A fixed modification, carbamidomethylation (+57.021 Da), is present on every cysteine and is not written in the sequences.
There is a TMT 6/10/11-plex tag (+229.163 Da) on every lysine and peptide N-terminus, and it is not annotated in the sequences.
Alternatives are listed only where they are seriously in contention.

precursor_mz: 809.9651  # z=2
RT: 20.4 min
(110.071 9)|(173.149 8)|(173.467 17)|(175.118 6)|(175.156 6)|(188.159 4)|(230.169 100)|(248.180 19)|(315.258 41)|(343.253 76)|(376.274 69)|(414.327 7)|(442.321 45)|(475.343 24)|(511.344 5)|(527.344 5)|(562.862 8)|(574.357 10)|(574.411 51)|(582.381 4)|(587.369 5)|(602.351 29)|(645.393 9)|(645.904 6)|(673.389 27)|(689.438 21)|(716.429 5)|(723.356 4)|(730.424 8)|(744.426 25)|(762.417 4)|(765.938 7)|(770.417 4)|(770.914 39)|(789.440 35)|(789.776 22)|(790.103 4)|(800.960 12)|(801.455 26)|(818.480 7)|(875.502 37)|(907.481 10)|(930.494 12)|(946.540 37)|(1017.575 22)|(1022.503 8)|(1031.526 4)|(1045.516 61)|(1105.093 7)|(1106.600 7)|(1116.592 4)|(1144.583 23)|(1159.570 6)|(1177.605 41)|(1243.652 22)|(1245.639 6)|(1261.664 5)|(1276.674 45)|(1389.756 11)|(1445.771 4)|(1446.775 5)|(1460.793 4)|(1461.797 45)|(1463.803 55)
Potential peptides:
* IVCAAGEDVVK	very high
Mods: only the fixed ones | Calculated monoisotopic mass: 1617.9166 Da | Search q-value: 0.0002 | Protein: Mitochondrial division protein 1 (CTHT_0034530, G0S6D5) | Residues: 712-722 | Observed mass: 1617.916 Da | Order taken from the database: none
Peak annotations:
m/z 230.169: cleaved tag
m/z 343.253: b_1
m/z 376.274: y_1
m/z 1045.516: b_8
m/z 574.411: y_3
m/z 1276.674: y_10
m/z 442.321: b_2
m/z 315.258: a_1
m/z 1177.605: y_9
m/z 946.540: y_7
m/z 875.502: y_6
m/z 602.351: b_3
m/z 673.389: b_4
m/z 744.426: b_5
m/z 475.343: y_2
m/z 1144.583: b_9
m/z 1017.575: y_8
m/z 1243.652: b_10
m/z 689.438: y_4
m/z 800.960: prec-H2O 2+
m/z 930.494: b_7
m/z 574.357: a_3
m/z 645.393: a_4
m/z 818.480: y_5
m/z 414.327: a_2
m/z 716.429: a_5
m/z 1116.592: a_9

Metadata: Source species: Thermochaetoides thermophila. Sample conditions: strain: CGMCC 3.17990; material: mycelium; medium: CCM medium; time: 3 days growth; temperature: 30, 50 and 55 °C mixed in one TMT set; fraction: 14. Proteolysis was carried out with trypsin. Peptides were fragmented with HCD and the spectra were recorded on Q Exactive Plus.